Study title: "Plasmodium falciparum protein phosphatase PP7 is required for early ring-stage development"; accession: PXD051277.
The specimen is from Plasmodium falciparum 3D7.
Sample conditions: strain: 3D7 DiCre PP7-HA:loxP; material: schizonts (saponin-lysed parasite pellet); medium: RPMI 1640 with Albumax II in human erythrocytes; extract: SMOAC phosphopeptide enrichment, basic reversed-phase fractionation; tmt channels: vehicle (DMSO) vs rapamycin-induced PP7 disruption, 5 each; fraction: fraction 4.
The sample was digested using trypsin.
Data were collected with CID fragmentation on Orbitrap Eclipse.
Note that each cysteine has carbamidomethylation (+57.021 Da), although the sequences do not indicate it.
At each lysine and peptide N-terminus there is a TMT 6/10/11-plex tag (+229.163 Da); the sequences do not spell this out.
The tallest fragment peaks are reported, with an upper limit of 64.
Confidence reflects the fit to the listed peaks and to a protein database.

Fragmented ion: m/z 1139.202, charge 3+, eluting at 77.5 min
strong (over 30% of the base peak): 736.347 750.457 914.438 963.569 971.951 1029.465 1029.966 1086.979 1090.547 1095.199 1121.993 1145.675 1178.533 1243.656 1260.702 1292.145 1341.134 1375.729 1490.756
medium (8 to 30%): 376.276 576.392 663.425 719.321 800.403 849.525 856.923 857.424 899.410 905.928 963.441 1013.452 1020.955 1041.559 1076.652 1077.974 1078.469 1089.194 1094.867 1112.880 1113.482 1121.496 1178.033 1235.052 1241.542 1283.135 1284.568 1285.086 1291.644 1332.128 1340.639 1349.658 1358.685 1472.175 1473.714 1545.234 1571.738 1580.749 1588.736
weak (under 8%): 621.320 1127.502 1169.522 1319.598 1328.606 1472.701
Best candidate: NNYDYNNNKNDDDDS(+79.97)INVSSSLK
Estimated confidence: 0.99
Molecular formula: C131[13C]12H223N35[15N]3O56P
Bonds covered: 18 of 22
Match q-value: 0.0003
Taxon: Plasmodium falciparum
Residues whose order the peaks leave open: N1-Y3, K9-N10, S21-L22
Assigned peaks: 736.347: b(4); 1029.966: b(13)^2 13C; 1086.979: b(14)^2; 971.951: b(12)^2; 914.438: b(11)^2; 1029.465: b(13)^2; 1292.145: y(19)-98^2 13C; 1260.702: y(10)-98; 1341.134: y(19)^2 13C; 1145.675: y(9)-98; 750.457: y(5); 1375.729: y(11)-98; 1243.656: y(9); 1121.993: b(15)-98^2 13C; 1490.756: y(12)-98; 1178.533: b(16)-98^2 13C; 963.569: y(7); 1291.644: y(19)-98^2; 1078.469: b(14)-17^2; 1358.685: y(10); 1121.496: b(15)-98^2; 1020.955: b(13)-17^2; 1473.714: y(11); 963.441: b(12)-17^2; 1076.652: y(8); 1340.639: y(19)^2; 849.525: y(6); 905.928: b(11)-17^2; 1588.736: y(12); 1178.033: b(16)-98^2; 376.276: y(1); 663.425: y(4); 857.424: b(10)^2 13C; 1332.128: y(19)-17^2; 1013.452: b(6); 1077.974: b(14)-18^2; 576.392: y(3); 1235.052: b(17)-98^2; 856.923: b(10)^2; 719.321: b(4)-17; 899.410: b(5); 1241.542: b(8); 621.320: b(3); 1127.502: b(7)